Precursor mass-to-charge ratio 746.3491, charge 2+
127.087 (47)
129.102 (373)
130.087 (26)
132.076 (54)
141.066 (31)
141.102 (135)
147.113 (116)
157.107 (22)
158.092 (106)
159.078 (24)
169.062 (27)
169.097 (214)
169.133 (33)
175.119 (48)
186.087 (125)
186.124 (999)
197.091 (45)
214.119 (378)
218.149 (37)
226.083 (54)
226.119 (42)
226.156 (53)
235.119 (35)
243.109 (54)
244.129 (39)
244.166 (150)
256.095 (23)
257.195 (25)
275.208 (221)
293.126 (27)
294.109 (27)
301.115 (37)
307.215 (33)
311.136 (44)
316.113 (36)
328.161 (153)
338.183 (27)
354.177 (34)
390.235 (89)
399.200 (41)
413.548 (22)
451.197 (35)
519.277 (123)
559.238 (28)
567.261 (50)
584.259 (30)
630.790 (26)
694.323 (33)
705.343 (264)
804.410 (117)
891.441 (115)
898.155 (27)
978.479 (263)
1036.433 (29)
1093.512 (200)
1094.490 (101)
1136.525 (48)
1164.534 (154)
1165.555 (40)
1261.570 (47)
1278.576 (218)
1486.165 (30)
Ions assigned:
y1 +K	147.113
y2 +K	275.208
y3 +D	390.235
y4 +E	519.277
y6 +GE	705.343
y7 +V	804.410
y8 +S	891.441
y9 +S	978.479
y10 +D	1093.512
y11 +A	1164.534
y12 +N	1278.576
b2 +NV	214.119
b3 +N	328.161
b4 +A	399.200
y1-H2O	129.102
y1-NH3	130.087
y2-H2O	257.195
y12-H2O++	630.790
b2-NH3	197.091
b3-NH3	311.136
a2	186.124
NA-CO internal	158.092
NA internal	186.087
DK internal	244.129
NAD internal	301.115
GEE internal	316.113
ID: NVNADSSVGEEDKK, probability 99%
Mods: none
Chemical formula: C59H98N18O27
Matched intensity: 71%
Protein: Conserved domain protein (TDE_2369, Q73K53)
Residues: 65-78
Organism: Treponema denticola
Precursor neutral mass: 1490.684 Da

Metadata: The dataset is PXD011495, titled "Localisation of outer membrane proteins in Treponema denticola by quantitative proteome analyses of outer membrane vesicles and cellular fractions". The specimen is from Treponema denticola ATCC 35405. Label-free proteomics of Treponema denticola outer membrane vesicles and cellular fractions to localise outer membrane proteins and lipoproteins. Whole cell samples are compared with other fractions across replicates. The sample: strain: ATCC 35405. Cleaved with trypsin. Instrument for these spectra: Q Exactive.